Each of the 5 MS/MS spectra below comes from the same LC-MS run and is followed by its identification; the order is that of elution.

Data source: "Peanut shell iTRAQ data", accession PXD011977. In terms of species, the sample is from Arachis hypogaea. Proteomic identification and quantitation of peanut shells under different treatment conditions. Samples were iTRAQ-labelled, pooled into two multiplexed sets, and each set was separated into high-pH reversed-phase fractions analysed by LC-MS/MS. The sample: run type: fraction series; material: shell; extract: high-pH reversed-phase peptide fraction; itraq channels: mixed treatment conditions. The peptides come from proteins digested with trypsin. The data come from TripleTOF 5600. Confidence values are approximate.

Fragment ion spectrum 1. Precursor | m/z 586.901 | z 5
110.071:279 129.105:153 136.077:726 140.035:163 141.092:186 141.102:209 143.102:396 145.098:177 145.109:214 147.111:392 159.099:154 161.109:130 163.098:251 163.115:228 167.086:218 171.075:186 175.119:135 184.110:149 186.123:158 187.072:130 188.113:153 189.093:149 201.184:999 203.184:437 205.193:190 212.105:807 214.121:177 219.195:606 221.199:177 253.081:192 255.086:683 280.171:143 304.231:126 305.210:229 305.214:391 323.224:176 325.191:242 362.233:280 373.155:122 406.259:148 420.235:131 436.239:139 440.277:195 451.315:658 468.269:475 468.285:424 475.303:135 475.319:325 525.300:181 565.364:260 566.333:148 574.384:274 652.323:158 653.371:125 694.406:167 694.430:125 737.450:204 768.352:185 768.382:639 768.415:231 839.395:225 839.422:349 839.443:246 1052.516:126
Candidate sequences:
1. [iTRAQ8plex]-YGQDAVNVGDEGGFAPNIQENK[iTRAQ8plex] (probable)
Stretches of unproven order: Q3-D4, V6-N7, V8-Q19
Peak annotations: 136.077 is imm Y, 305.214 is tag ion, 440.277 is a1, 451.315 is y1, 468.269 is b1, 525.300 is b2, 565.364 is y2, 694.406 is y3, 768.382 is b4, 839.422 is b5, 1052.516 is b7

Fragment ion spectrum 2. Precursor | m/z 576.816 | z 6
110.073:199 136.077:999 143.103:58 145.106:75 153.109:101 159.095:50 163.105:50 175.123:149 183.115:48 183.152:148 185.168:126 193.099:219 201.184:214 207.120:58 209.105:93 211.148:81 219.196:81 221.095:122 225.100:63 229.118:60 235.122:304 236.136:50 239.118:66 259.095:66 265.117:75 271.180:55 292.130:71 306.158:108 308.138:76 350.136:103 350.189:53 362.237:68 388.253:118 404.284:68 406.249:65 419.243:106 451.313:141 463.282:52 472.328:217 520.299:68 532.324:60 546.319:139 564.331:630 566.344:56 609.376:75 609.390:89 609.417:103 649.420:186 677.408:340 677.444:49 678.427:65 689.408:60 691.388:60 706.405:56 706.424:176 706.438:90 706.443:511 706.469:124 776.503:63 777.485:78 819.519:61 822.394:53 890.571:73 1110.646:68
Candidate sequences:
1. [iTRAQ8plex]-TTGIVLDSGDGVSHTVPIYEGYALPHAILR (probable)
Stretches of unproven order: T1-G3, V5-E20, G21-Y22, A27-R30
Peak annotations: 110.073 is imm H, 136.077 is imm Y, 271.180 is y2-NH3, 292.130 is GYA internal, 306.158 is PHA internal, 350.136 is YEG internal, 419.243 is ALPH internal, 472.328 is y4, 532.324 is PHAIL internal, 546.319 is b3-H2O, 564.331 is b3, 609.390 is y5, 649.420 is a4, 677.408 is b4, 689.408 is y6-NH3, 706.438 is y6, 819.519 is y7, 890.571 is y8, 1110.646 is y10

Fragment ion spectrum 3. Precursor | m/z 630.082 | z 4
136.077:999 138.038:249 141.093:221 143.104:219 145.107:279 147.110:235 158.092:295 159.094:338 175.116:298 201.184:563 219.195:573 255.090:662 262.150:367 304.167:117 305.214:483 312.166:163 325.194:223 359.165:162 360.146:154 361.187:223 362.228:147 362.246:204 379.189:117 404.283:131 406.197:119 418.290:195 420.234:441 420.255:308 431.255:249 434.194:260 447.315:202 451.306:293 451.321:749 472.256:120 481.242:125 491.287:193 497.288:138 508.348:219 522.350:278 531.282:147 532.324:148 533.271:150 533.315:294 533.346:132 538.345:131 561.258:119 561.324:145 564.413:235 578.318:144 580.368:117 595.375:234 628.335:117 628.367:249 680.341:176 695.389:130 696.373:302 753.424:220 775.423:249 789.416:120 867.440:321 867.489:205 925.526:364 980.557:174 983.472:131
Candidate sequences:
1. [iTRAQ8plex]-DLYGNIVLSGGTTM[Oxidation]FPGIADR (probable)
Stretches of unproven order: G4-N5, I6-F15, G17-D20
Peak annotations: 136.077 is imm Y, 158.092 is y1-NH3, 175.116 is y1, 420.234 is b1, 531.282 is y5, 533.315 is b2, 628.335 is y6, 696.373 is b3, 867.440 is b5

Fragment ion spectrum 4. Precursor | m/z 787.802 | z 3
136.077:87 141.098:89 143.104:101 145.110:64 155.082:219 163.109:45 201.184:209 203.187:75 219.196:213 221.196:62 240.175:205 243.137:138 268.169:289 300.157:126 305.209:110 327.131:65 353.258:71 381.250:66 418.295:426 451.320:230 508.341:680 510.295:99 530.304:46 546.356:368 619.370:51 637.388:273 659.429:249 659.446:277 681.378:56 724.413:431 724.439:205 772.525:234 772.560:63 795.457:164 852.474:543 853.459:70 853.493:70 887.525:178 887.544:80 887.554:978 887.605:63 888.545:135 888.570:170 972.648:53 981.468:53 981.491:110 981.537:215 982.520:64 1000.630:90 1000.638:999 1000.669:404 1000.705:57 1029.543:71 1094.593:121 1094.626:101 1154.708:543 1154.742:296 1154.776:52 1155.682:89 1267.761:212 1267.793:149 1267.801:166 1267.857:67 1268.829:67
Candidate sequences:
1. [iTRAQ8plex]-IQLLDLPGIIEGASEGK[iTRAQ8plex] (secure)
Stretches of unproven order: P7-G8, I10-E11
Peak annotations: 155.082 is PG internal, 300.157 is IEG internal, 381.250 is LPGI internal, 418.295 is b1, 451.320 is y1, 508.341 is y2, 510.295 is PGIIE internal, 546.356 is b2, 619.370 is y3-H2O, 637.388 is y3, 659.446 is b3, 681.378 is y11^2+, 724.413 is y4, 772.525 is b4, 795.457 is y5, 852.474 is y6, 887.554 is b5, 1000.638 is b6, 1094.593 is y8, 1154.708 is b8, 1267.793 is b9

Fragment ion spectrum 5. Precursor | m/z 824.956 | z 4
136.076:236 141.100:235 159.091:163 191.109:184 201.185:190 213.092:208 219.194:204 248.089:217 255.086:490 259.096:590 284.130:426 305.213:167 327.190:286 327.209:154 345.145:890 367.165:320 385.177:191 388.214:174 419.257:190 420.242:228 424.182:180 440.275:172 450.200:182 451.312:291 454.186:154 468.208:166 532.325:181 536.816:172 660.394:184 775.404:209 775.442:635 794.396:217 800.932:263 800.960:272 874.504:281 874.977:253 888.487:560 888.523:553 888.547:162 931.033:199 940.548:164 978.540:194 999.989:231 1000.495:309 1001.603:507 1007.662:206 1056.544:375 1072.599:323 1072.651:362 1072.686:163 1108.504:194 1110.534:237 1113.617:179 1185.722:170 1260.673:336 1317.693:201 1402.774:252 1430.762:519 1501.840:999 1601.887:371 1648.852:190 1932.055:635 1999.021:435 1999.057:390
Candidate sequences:
1. [iTRAQ8plex]-NLQDIIAILGM[Oxidation]DELSEDDK[iTRAQ8plex]LTVAR (probable)
Stretches of unproven order: L2-Q3, G10-R24
Peak annotations: 305.213 is tag ion, 419.257 is b1, 660.394 is b3, 775.442 is b4, 888.523 is b5, 999.989 is y15^2+, 1000.495 is y15^2+ isotope, 1001.603 is b6, 1056.544 is y16^2+, 1072.651 is b7, 1185.722 is b8, 1430.762 is y23-H2O^2+, 1999.021 is y15